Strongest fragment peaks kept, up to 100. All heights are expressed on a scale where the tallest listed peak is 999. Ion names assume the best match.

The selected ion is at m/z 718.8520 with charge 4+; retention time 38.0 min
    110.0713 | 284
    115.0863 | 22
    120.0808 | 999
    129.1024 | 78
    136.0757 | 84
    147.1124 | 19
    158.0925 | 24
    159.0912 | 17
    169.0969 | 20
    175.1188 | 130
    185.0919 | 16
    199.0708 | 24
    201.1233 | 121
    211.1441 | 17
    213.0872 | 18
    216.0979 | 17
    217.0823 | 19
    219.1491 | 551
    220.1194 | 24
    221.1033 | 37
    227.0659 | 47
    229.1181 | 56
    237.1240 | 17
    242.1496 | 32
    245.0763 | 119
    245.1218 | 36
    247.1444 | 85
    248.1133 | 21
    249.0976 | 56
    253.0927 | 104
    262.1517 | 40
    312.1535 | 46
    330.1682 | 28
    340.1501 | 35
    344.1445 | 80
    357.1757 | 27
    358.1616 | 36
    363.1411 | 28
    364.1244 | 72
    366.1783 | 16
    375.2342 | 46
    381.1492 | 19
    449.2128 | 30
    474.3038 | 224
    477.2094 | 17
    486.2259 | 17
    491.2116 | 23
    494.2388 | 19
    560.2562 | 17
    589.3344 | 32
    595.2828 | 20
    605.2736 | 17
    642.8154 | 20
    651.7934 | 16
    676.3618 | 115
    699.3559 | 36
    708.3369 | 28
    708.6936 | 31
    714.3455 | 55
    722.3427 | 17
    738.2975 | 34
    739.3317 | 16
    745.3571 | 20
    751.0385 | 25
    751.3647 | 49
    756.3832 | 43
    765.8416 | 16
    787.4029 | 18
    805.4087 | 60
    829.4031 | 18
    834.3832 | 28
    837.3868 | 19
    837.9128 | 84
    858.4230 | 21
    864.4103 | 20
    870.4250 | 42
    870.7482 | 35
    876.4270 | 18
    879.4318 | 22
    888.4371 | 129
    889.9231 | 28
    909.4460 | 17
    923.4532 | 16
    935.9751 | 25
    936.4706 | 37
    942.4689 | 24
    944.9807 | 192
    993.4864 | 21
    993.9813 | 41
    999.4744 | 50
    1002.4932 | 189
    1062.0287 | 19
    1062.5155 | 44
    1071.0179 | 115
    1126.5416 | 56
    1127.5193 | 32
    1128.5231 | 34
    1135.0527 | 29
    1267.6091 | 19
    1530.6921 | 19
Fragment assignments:
175.1188,y(1)
262.1517,y(2)
375.2342,y(3)
474.3038,y(4)
589.3344,y(5)
676.3618,y(6)
805.4087,y(7)
942.4689,y(8)
999.4744,y(9)
1128.5231,y(10)
642.8154,y(11)++
699.3559,y(12)++
756.3832,y(13)++
837.9128,y(14)++
888.4371,y(15)++
944.9807,y(16)++
1002.4932,y(17)++
1071.0179,y(18)++
714.3455,y(18)+++
1135.0527,y(19)++
247.1444,b(2)
491.2116,b(4)
158.0925,y(1)-NH3
245.1218,y(2)-NH3
330.1682,y(6)-NH3++
787.4029,y(7)-H2O
1267.6091,y(11)-NH3
829.4031,y(14)-NH3++
879.4318,y(15)-H2O++
935.9751,y(16)-H2O++
936.4706,y(16)-NH3++
993.4864,y(17)-H2O++
993.9813,y(17)-NH3++
1062.0287,y(18)-H2O++
1062.5155,y(18)-NH3++
1126.5416,y(19)-NH3++
864.4103,b(14)-NH3++
219.1491,a(2)
199.0708,ES-H2O internal
201.1233,IS internal
217.0823,ES internal
227.0659,ED-H2O internal
229.1181,VE internal
242.1496,IQ internal
245.0763,ED internal
253.0927,HD internal
340.1501,EDI-H2O internal
344.1445,VED internal
357.1757,DIQ internal
358.1616,EDI internal
366.1783,HDL internal
381.1492,QHD internal
494.2388,DIQH internal
110.0713,imm H
120.0808,imm F
136.0757,imm Y
Proposed sequence: FVEDIQHDLTYNLREGHESDVISR (near certain)
Mods: none
Calculated mass: 2871.3787 Da
Backbone bonds with an ion: 21 of 23

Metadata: Sample details: run type: standard. Fragmentation by HCD. The sample consists of synthetic peptides.